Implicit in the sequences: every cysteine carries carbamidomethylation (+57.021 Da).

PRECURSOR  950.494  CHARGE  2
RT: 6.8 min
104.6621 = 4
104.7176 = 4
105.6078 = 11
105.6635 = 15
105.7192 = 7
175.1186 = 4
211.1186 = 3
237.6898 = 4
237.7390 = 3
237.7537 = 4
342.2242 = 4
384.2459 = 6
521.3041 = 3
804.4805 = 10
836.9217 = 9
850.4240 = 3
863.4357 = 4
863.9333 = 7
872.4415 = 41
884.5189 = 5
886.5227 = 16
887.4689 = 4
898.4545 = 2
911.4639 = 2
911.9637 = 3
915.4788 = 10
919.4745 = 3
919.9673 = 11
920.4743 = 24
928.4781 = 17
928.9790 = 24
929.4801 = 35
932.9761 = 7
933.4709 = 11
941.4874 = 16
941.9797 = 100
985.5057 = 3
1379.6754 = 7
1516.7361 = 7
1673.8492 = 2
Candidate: ARRHPHTEHVQQTFR 0.90
Modifications: none
Formula: C81H126N32O22
Calculated monoisotopic mass: 1898.9724 Da
Share of listed intensity explained: 40%
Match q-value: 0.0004
Species: Homo sapiens
Observed mass: 1898.973 Da
Stretches of unproven order: A1-R2, P5-E8, H9-F14
Peak labels: y1 at 175.1186, b2-NH3 at 211.1186, b3 at 384.2459, b4 at 521.3041, y13++ at 836.9217, b14++ at 863.4357, b14++ iso1 at 863.9333, y7-NH3 at 898.4545, y7 at 915.4788, precursor-H2O++ at 941.4874, precursor-NH3++ at 941.9797, b8 at 985.5057, y11 at 1379.6754, y12 at 1516.7361

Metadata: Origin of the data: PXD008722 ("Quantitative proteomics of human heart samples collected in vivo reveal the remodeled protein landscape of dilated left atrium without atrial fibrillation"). The sample was taken from Homo sapiens. Conditions of this sample: material: right atrium biopsy; clinical group: mitral valve regurgitation; fraction: 12. Enzymatic digestion was performed using trypsin. Spectra were acquired by HCD fragmentation; the instrument was Q Exactive.